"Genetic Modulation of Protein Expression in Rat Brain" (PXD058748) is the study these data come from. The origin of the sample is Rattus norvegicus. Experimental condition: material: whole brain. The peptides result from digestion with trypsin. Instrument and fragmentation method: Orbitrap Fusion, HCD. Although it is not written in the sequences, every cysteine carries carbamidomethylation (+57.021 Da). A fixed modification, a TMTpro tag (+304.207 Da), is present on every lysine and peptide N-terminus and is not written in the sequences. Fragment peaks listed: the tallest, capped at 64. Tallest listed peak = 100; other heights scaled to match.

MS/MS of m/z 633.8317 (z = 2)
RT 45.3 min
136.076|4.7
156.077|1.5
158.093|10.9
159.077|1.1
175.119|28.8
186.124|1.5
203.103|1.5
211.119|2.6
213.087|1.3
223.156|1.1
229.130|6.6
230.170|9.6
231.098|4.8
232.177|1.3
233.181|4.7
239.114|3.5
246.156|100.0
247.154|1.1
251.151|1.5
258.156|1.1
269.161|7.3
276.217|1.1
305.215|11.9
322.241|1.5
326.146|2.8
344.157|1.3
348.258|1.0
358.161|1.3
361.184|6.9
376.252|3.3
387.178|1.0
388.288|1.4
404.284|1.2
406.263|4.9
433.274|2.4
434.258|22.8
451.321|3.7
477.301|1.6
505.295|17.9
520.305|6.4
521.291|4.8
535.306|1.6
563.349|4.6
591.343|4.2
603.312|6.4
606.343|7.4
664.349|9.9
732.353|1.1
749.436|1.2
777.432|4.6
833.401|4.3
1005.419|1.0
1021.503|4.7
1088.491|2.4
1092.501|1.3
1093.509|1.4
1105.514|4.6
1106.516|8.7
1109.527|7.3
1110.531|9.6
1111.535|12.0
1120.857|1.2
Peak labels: 175.119: y1, 246.156: y2, 361.184: y3, 603.312: y5, 732.353: y6, 833.401: y7, 434.258: b1, 535.306: b2, 664.349: b3, 777.432: b4, 1021.503: b6, 158.093: y1-NH3, 229.130: y2-NH3, 344.157: y3-NH3, 406.263: a1, 749.436: a4, 203.103: internal TE-CO, 213.087: internal TE-H2O, 231.098: internal TE, 358.161: internal LED, 305.215: tag ion
Best candidate: ETELEDAR
Reliability: secure
Other contenders: none found
Modified residues: only the fixed ones; Elemental formula: C46[13C]7H88N12[15N]2O21; Mass error: +5.1 ppm; Explained intensity: 60%; Backbone bonds with an ion: 7 of 7; Species: Rattus norvegicus; Measured neutral mass: 1265.649 Da